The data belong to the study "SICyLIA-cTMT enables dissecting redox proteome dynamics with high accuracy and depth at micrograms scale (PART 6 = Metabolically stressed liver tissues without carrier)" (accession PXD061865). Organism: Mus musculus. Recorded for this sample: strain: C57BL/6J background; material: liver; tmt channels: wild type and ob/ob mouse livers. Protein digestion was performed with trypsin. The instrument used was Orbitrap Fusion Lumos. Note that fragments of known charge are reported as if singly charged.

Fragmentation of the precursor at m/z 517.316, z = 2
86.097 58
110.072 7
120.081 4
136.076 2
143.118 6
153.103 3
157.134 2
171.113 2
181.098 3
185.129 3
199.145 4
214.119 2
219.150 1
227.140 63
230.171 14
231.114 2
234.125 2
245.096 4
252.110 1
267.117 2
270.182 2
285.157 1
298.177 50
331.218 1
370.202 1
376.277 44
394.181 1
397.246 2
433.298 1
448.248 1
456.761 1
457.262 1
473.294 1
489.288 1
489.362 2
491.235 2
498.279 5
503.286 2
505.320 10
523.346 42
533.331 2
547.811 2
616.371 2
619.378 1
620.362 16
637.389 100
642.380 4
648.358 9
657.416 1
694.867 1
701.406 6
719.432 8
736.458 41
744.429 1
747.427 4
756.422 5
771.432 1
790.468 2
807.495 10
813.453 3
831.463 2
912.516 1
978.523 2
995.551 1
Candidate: (+42.01)-ALAVNFK(+229.16)
Probability: 95%
Modified residues: acetylation on the N-terminus and a TMT 6/10/11-plex tag on K7
Chemical formula: C46[13C]4H81N10[15N]O12
Monoisotopic mass: 1032.6171 Da
Intensity explained: 82%
Bond coverage: 5 of 6
Measured neutral mass: 1032.617 Da
Residues the ladder does not order: A1-L2
Explained peaks:
86.097 58 imm(L/I)
110.072 7 ?
120.081 4 imm(F)
136.076 2 ?
143.118 6 internal AV-28
153.103 3 ?
157.134 2 internal LA-28
171.113 2 internal AV
181.098 3 ?
185.129 3 internal LA
199.145 4 a2
214.119 2 internal VN
219.150 1 ?
227.140 63 b2
230.171 14 cleaved tag
231.114 2 ?
234.125 2 ?
245.096 4 ?
252.110 1 ?
267.117 2 ?
270.182 2 a3
285.157 1 internal AVN
298.177 50 b3
331.218 1 ?
370.202 1 ?
376.277 44 y1
394.181 1 ?
397.246 2 b4
433.298 1 ?
448.248 1 ?
456.761 1 ?
457.262 1 ?
473.294 1 ?
489.288 1 ?
489.362 2 ?
491.235 2 ?
498.279 5 ?
503.286 2 ?
505.320 10 ?
523.346 42 y2
533.331 2 ?
547.811 2 ?
616.371 2 ?
619.378 1 y3-18
620.362 16 y3-17
637.389 100 y3
642.380 4 ?
648.358 9 ?
657.416 1 ?
694.867 1 ?
701.406 6 ?
719.432 8 y4-17
736.458 41 y4
744.429 1 ?
747.427 4 ?
756.422 5 ?
771.432 1 ?
790.468 2 y5-17
807.495 10 y5
813.453 3 ?
831.463 2 ?
912.516 1 ?
978.523 2 ?
995.551 1 ?